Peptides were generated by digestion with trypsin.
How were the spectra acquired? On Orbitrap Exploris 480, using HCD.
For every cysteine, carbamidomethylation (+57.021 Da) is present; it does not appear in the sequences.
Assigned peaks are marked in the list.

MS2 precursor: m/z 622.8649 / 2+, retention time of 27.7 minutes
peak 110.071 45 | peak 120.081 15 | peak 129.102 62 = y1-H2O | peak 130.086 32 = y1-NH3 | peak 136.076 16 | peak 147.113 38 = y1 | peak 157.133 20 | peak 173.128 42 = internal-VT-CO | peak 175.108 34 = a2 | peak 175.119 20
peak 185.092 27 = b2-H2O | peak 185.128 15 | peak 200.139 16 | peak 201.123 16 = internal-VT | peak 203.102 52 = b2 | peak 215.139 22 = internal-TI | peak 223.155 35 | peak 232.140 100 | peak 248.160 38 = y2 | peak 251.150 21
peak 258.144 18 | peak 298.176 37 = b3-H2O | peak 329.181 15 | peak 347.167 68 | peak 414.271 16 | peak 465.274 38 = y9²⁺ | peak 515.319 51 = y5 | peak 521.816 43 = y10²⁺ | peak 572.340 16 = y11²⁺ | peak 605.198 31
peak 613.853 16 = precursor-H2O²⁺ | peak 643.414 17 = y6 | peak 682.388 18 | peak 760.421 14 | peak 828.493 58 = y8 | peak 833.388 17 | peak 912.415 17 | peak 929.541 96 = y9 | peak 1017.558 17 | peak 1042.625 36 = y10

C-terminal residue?
K = lysine.

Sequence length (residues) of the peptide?
Length: 12 residues.

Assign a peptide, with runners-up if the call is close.
#1 TTITGQKPAVTK (99%)

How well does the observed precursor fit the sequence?
Using the theoretical m/z of 622.8641, one obtains an error of +1.3 ppm.

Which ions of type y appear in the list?
y1, y2, y5, y6, y8, y9, y10 and y11.